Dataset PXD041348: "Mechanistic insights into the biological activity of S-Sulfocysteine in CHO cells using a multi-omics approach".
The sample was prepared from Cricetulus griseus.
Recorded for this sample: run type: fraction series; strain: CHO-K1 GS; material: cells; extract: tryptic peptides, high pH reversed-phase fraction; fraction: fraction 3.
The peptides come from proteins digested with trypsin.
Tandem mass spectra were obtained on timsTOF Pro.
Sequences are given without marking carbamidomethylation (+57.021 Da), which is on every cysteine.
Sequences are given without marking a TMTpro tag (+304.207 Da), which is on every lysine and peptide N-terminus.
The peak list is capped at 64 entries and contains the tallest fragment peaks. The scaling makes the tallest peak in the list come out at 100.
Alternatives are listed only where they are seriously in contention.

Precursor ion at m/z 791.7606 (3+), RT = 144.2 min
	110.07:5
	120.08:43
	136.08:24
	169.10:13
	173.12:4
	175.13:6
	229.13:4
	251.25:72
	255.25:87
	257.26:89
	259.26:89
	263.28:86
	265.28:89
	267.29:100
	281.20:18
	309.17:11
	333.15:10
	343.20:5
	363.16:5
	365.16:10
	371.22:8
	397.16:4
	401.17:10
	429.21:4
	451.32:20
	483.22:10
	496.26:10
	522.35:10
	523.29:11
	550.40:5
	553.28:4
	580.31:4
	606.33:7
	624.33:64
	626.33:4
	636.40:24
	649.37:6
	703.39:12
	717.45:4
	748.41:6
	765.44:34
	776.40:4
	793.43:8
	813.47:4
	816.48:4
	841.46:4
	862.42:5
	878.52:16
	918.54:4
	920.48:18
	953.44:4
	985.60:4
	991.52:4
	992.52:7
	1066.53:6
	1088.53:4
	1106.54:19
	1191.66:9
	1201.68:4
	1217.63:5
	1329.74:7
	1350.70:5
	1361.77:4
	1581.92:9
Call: SMTPAQADLEFLENAK
How sure: very strong
Elemental formula: C92[13C]14H171N21[15N]4O33S | Calculated monoisotopic mass: 2372.2543 Da | Explained intensity: 24% | Bonds covered: 10 of 15 | Measured neutral mass: 2372.260 Da
Assignments: y1 +K (451.32), y2 +A (522.35), y3 +N (636.40), y4 +E (765.44), y5 +L (878.52), b2 +SM (523.29), b3 +T (624.33), b6 +PAQ (920.48), b7 +A (991.52), b8 +D (1106.54), y4-NH3 (748.41), b3-H2O (606.33), b8-H2O (1088.53), int. PAQAD (483.22), Imm-F (120.08)